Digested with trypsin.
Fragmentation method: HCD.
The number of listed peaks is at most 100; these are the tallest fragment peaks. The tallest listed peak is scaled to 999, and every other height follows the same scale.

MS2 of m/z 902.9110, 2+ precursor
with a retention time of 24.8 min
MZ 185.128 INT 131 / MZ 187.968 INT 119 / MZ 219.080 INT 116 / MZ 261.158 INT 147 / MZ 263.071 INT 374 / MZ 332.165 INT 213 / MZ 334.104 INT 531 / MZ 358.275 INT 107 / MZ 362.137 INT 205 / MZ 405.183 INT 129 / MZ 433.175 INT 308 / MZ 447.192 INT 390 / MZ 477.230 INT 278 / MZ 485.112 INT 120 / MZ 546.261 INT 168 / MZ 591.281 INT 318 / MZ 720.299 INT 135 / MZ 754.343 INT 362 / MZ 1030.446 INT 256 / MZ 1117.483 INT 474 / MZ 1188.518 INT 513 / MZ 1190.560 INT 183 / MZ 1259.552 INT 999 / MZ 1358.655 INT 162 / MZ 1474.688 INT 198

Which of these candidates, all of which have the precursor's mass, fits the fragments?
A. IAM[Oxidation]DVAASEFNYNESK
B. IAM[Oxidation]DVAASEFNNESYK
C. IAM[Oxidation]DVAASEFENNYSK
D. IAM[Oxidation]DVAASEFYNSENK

Answer: D

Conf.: 99%
Annotated peaks:
mz,ion
261.16,y2
477.23,y4
591.28,y5
754.34,y6
1030.45,y8
1117.48,y9
1188.52,y10
1259.55,y11
185.13,b2
332.17,b3
447.19,b4
546.26,b5
219.08,int(AM[Oxidation])
263.07,int(M[Oxidation]D)
362.14,int(M[Oxidation]DV)
433.18,int(AM[Oxidation]DV)